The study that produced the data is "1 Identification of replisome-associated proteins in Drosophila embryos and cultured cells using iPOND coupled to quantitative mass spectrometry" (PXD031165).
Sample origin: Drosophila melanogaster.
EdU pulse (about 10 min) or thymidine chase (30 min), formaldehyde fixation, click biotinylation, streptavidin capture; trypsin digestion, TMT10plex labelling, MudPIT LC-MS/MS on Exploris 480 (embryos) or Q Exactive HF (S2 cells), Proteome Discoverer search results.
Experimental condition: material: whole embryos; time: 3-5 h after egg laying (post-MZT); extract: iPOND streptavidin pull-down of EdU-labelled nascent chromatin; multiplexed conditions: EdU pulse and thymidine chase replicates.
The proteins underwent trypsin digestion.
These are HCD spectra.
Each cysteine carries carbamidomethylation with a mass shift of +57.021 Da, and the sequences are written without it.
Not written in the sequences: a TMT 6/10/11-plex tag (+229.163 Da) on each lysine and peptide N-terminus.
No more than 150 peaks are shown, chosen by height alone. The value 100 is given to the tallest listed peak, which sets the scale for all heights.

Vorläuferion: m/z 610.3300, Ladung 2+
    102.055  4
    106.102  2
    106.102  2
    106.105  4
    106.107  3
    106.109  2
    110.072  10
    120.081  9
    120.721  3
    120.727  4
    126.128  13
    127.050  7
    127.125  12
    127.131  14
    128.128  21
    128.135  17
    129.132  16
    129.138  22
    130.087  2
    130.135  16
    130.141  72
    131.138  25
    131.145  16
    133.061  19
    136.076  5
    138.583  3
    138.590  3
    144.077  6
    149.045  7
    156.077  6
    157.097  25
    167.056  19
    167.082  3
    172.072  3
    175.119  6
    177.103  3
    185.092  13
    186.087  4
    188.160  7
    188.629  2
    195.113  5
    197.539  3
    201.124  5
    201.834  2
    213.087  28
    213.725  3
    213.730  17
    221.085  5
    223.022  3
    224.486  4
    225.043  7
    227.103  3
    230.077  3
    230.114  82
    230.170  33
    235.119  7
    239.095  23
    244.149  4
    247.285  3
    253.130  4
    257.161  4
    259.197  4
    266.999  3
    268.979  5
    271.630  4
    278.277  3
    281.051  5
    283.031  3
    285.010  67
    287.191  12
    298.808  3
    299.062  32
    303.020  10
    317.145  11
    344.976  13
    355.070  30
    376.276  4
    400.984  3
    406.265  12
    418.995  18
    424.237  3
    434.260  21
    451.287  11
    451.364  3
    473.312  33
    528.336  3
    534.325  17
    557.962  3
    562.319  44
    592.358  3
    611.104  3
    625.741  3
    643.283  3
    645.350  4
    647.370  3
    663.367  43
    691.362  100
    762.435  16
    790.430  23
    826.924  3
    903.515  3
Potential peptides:
1) GFQEVISPN (confident)
Calculated mass: 1218.6447 Da
Intensity explained: 57%
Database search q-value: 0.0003
Protein's organism: Drosophila melanogaster
Measured neutral mass: 1218.645 Da
Peptide ends: one end was not made by the enzyme
Stretches of unproven order: none
Interpreted peaks:
133.061  y1
230.114  y2
317.145  y3
287.191  b1
434.260  b2
562.319  b3
691.362  b4
790.430  b5
903.515  b6
213.087  y2-NH3
259.197  a1
406.265  a2
534.325  a3
663.367  a4
762.435  a5
102.055  Imm-E
120.081  Imm-F
230.170  cleaved tag
126.128  reporter
127.125  reporter
127.131  reporter
128.128  reporter
128.135  reporter
129.132  reporter
129.138  reporter
130.135  reporter
130.141  reporter
131.138  reporter
131.145  reporter